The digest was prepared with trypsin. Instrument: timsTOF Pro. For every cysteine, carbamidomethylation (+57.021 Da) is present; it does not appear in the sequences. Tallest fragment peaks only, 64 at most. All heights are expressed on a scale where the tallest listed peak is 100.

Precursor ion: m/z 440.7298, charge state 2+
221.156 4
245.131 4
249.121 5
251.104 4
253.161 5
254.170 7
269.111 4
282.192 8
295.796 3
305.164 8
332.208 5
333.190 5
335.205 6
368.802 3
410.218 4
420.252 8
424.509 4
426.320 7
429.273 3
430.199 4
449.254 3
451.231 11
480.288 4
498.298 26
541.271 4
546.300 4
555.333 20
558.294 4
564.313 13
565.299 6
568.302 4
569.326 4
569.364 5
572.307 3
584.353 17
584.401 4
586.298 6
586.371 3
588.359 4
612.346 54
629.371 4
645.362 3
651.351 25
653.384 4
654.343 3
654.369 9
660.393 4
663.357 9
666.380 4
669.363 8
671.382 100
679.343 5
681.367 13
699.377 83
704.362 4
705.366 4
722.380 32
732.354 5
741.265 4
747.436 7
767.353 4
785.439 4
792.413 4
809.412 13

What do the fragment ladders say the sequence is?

For precursor m/z 440.7298 and charge 2+: neutral mass 879.445 Da.

y ladder (C-terminus first), start = water + proton (19.018):
y? 451.231: +432.213 = an unread stretch
y? 564.313: +113.082 = L/I
y? 651.351: +87.038 = S
y? 722.380: +71.029 = A
y? 809.412: +87.032 = S
How far from the last y ion to MH+? 71.04 = A

So far the sequence reads ASASL[gap 432.213], with masses in place of the unread parts. I and L are not distinguished.

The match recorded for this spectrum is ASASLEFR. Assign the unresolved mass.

EFR accounts for the 432.213 gap (calc. 432.212).
Total: 879.445 Da calculated, 879.445 Da from the precursor.

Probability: 0.99
Ion assignments: y3+ = 451.231, y4+ = 564.313, y5+ = 651.351, y6+ = 722.380, y7+ = 809.412, y2-NH3+ = 305.164, y4-H2O+ = 546.300, y6-H2O+ = 704.362, y6-NH3+ = 705.366, b6-H2O+ = 541.271